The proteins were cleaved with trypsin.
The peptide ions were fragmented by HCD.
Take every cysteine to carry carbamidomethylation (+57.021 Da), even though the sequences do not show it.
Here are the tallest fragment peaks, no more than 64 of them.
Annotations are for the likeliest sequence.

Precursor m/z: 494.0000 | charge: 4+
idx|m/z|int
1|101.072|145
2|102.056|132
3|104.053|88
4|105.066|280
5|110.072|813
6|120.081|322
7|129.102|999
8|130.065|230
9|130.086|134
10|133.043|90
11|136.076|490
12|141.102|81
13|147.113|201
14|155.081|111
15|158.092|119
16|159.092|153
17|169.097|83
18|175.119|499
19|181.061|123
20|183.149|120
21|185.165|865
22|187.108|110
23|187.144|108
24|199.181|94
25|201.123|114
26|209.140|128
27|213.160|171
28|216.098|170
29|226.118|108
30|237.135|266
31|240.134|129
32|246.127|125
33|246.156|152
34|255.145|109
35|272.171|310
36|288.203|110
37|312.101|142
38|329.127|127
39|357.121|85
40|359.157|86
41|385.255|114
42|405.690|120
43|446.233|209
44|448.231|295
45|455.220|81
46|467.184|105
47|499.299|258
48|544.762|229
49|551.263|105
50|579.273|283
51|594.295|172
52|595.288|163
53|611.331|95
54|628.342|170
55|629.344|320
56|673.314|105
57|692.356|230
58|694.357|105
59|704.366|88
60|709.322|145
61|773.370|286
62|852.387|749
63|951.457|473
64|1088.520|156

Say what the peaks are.
175.119 -> y1 +R, 288.203 -> y2 +L, 448.231 -> y3 +C, 579.273 -> y4 +M, 692.356 -> y5 +I, 852.387 -> y6 +C, 951.457 -> y7 +V, 1088.520 -> y8 +H, 544.762 -> y8²⁺, 594.295 -> y9²⁺ +V, 709.322 -> y11²⁺ +DD, 773.370 -> y12²⁺ +K, 213.160 -> b2 +IV, 158.092 -> y1-NH3, 185.165 -> a2, 169.097 -> int VS-H2O, 187.108 -> int VS, 209.140 -> int VH-CO, 216.098 -> int SQ, 237.135 -> int VH, 359.157 -> int KDD, 467.184 -> int DDVH, 101.072 -> Q immonium, 104.053 -> M immonium, 110.072 -> H immonium, 133.043 -> C(cam) immonium

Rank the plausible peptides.
IVSQKDDVHVCIMCLR [0.99]

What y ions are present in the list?
y1, y2, y3, y4, y5, y6, y7, y8, y9, y11 and y12.

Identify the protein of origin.
Formin-like protein 1 (FMNL1, O95466), residues 220 to 235.

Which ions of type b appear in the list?
b2.

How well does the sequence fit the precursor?
Against the calculated m/z of 493.9996, the error is +0.8 ppm.